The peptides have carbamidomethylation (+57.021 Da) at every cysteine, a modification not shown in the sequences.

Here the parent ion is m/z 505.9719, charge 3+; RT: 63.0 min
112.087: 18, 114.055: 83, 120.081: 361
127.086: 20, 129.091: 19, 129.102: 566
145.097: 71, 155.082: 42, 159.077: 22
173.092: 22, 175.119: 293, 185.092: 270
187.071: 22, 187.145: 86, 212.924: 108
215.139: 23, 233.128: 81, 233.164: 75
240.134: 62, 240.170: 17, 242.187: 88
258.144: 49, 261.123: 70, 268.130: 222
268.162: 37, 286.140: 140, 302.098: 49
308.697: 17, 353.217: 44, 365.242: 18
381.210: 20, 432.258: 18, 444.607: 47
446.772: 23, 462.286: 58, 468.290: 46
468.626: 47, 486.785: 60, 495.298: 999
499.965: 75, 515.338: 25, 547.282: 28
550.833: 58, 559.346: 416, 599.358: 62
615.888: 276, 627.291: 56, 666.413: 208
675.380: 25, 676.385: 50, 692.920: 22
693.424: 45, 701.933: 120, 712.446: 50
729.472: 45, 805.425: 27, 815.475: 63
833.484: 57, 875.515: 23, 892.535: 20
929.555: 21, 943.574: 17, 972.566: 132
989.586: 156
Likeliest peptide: (ac)-AATLKPYLTAIRR (prob. 99%)
Modifications: acetylation on the N-terminus
Elemental formula: C69H118N20O18
Monoisotopic mass: 1514.8933 Da
Intensity explained: 71%
Bonds covered: 10 of 12
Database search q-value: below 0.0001
Protein match: Actin-related protein 2/3 complex subunit 4 (DPMN_120424, A0A9D4GJS2)
Position in protein: 2-14
Observed mass: 1514.894 Da
Order taken from the database: A10-R12
Explained peaks:
- imm R-NH3, 112.087
- b1, 114.055
- int AT-CO, 145.097
- int AT-H2O, 155.082
- int AT, 173.092
- y1, 175.119
- b2, 185.092
- int TL-CO, 187.145
- int TL, 215.139
- int PY-CO, 233.128
- int LK, 242.187
- a3, 258.144
- int PY, 261.123
- b3-H2O, 268.130
- b3, 286.140
- y5++, 308.697
- y6++, 365.242
- b4-H2O, 381.210
- y11+++, 444.607
- y7++, 446.772
- y12+++, 468.290
- y12+++ M+1, 468.626
- y8-NH3++, 486.785
- y8++, 495.298
- precursor-H2O+++, 499.965
- y4, 515.338
- y9-NH3++, 550.833
- y9++, 559.346
- y5-NH3, 599.358
- y10++, 615.888
- y11++, 666.413
- y12-H2O++, 692.920
- y12++, 701.933
- y6-NH3, 712.446
- y6, 729.472
- y7-NH3, 875.515
- y7, 892.535
- y8-NH3, 972.566
- y8, 989.586

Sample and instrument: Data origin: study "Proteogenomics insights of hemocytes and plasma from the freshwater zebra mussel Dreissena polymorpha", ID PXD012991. Species sampled: Dreissena polymorpha. The peptides come from proteins digested with trypsin. Spectra from Q Exactive.